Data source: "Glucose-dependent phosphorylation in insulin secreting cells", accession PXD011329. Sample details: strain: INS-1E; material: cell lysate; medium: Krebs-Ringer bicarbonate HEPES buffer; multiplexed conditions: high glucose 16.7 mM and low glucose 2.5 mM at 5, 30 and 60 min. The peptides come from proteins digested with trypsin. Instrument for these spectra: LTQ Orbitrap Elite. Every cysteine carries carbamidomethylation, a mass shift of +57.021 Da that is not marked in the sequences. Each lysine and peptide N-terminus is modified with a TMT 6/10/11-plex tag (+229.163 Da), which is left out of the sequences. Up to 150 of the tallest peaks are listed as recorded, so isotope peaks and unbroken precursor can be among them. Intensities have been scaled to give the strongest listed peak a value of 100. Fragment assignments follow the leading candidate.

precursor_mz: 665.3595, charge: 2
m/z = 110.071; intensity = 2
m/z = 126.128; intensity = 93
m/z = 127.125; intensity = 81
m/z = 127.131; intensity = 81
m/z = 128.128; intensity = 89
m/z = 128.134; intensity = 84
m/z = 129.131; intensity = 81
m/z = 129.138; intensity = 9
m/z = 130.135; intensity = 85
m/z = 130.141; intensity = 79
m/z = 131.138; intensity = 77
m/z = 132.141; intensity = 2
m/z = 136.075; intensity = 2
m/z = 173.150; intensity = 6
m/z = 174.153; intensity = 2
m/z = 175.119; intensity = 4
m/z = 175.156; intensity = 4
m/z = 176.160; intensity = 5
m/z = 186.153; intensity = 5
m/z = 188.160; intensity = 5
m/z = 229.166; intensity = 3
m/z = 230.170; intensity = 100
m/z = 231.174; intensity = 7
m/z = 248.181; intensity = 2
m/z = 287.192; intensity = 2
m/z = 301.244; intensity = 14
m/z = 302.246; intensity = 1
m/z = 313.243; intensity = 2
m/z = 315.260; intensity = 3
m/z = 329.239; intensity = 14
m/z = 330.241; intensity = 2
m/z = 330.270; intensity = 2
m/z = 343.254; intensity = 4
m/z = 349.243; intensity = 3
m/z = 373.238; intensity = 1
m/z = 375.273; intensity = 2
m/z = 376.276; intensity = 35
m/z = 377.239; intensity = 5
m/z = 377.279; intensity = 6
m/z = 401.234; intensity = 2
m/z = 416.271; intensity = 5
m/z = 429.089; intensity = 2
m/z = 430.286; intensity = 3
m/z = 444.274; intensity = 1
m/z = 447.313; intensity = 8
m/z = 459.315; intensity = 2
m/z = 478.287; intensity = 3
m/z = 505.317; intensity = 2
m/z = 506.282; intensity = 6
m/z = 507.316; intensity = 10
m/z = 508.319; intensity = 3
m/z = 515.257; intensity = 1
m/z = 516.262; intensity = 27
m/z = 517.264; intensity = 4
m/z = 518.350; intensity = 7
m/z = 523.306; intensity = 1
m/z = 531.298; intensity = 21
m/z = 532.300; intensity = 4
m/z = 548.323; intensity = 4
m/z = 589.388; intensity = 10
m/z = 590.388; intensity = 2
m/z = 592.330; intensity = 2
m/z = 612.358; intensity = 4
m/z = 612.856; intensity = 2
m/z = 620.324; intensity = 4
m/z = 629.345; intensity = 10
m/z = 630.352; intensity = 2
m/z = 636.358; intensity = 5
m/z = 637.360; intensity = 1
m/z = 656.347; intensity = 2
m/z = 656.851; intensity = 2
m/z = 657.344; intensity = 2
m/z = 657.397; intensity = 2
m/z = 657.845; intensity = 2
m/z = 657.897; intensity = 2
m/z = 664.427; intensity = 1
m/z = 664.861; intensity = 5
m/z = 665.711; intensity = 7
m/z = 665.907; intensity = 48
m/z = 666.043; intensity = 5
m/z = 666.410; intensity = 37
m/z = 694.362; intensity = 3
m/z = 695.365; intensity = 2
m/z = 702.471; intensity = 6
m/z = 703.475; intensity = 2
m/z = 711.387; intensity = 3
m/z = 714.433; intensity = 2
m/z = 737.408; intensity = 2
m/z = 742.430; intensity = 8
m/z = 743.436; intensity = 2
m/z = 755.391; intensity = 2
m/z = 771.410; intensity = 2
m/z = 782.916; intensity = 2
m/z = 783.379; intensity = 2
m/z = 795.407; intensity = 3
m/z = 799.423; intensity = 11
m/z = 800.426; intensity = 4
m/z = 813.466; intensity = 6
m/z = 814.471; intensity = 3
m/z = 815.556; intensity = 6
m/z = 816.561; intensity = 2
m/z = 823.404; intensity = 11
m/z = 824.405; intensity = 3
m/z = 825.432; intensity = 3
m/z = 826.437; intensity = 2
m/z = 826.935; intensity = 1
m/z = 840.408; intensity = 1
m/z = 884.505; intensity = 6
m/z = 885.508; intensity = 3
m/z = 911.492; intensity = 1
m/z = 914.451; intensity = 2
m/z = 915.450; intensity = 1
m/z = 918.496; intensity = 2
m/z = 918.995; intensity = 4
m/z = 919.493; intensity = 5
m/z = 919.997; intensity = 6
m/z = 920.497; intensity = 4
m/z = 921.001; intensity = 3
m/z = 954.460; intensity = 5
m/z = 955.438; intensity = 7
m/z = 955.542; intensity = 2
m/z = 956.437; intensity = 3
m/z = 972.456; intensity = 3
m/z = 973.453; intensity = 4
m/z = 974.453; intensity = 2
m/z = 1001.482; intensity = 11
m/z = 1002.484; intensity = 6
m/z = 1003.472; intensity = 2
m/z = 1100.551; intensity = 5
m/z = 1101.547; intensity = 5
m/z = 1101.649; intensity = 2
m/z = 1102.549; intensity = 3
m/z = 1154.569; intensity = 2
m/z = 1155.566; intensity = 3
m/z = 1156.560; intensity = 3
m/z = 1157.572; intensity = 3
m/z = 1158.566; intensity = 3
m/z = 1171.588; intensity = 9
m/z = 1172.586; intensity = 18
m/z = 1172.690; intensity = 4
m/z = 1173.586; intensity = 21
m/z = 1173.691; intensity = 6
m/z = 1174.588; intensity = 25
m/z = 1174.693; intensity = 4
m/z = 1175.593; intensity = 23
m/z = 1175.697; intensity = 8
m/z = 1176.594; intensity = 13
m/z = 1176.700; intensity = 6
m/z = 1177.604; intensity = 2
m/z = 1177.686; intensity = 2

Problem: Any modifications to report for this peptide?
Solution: No.

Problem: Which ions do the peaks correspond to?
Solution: 126.128: reporter | 127.125: reporter | 127.131: reporter | 128.128: reporter | 128.134: reporter | 129.131: reporter | 129.138: reporter | 130.135: reporter | 130.141: reporter | 131.138: reporter | 132.141: reporter iso1 | 136.075: Imm-Y | 230.170: whole tag | 231.174: whole tag iso1 | 301.244: a1 | 302.246: a1 iso1 | 329.239: b1 | 330.241: b1 iso1 | 376.276: y1 | 377.279: y1 iso1 | 416.271: b2 | 507.316: y2 | 508.319: y2 iso1 | 531.298: b3 | 532.300: b3 iso1 | 636.358: y3 | 637.360: y3 iso1 | 656.851: p-NH3²⁺ | 694.362: b4 | 695.365: b4 iso1 | 795.407: a5 | 799.423: y4 | 800.426: y4 iso1 | 823.404: b5 | 824.405: b5 iso1 | 914.451: y5 | 915.450: y5 iso1 | 1001.482: y6 | 1002.484: y6 iso1

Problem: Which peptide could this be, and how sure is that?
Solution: VSDYEMK
Confidence: almost certain, 99%